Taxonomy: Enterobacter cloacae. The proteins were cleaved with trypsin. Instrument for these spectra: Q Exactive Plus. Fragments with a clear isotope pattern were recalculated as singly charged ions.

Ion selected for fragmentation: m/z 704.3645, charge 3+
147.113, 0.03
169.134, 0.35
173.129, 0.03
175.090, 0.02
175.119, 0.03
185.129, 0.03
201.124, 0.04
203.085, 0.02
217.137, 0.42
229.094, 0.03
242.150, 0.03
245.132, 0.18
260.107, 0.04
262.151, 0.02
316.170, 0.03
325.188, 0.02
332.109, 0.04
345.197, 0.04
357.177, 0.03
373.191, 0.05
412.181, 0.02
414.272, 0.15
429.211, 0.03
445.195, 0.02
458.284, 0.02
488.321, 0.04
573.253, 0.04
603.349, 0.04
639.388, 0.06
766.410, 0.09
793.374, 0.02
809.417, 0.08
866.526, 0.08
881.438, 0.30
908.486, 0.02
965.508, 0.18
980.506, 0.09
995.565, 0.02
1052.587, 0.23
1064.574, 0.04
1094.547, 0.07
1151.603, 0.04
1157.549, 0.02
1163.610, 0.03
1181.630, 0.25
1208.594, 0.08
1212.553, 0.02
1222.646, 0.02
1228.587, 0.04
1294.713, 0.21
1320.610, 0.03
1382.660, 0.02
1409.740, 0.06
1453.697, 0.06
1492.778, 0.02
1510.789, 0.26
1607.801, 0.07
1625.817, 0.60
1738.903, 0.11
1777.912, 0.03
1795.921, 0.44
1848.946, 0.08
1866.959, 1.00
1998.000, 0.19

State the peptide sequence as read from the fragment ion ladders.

A precursor at m/z 704.3645 with charge 3+ means a neutral mass of 2110.072 Da.

For the y series, read from the C-terminus and start from water plus a proton (19.018):
y1 147.113: +128.095 = K
y? 414.272: +267.159 = unidentified residues
y? 639.388: +225.116 = a gap that fits P + Q (order open)
y? 866.526: +227.138 = a gap that fits A + R, or L/I + N, or Q + V (order open)
y? 995.565: +129.039 = E
y? 1052.587: +57.022 = G
y? 1181.630: +129.043 = E
y? 1294.713: +113.083 = L/I
y? 1409.740: +115.027 = D
y? 1510.789: +101.049 = T
y? 1625.817: +115.028 = D
y? 1738.903: +113.086 = L/I
y? 1795.921: +57.018 = G
y? 1866.959: +71.038 = A
y? 1998.000: +131.041 = M
Taking the last y ion from MH+ leaves 113.08 = L/I

b ions, from the N-terminus, starting at a proton (1.007):
b2 245.132: +244.125 = a gap that fits F + P, or L/I + M (order open)
b3 316.170: +71.038 = A
b4 373.191: +57.021 = G

Result: LMAGLDTDLEGE[227.138][225.116][267.159]K, incomplete where a mass is shown. I and L are not distinguished.

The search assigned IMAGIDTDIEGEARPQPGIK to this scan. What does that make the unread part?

The gap of 227.138 is AR, calculated 227.138.
The gap of 225.116 is PQ, calculated 225.111.
The gap of 267.159 is PGI, calculated 267.158.
Calculated mass 2110.073 Da; observed 2110.072 Da.

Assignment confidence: near certain
Marked peaks: 147.113 (y1); 414.272 (y4); 639.388 (y6); 866.526 (y8); 995.565 (y9); 1052.587 (y10); 1181.630 (y11); 1294.713 (y12); 1409.740 (y13); 1510.789 (y14); 1625.817 (y15); 1738.903 (y16); 1795.921 (y17); 1866.959 (y18); 1998.000 (y19); 245.132 (b2); 316.170 (b3); 373.191 (b4); 1163.610 (y11-H2O); 1492.778 (y14-H2O); 1607.801 (y15-H2O); 1777.912 (y17-H2O); 1848.946 (y18-H2O); 217.137 (a2); 345.197 (a4); 175.090 (int MA-CO); 203.085 (int MA); 242.150 (int AGI); 260.107 (int MAG); 332.109 (int DTD); 357.177 (int AGID); 445.195 (int IDTD)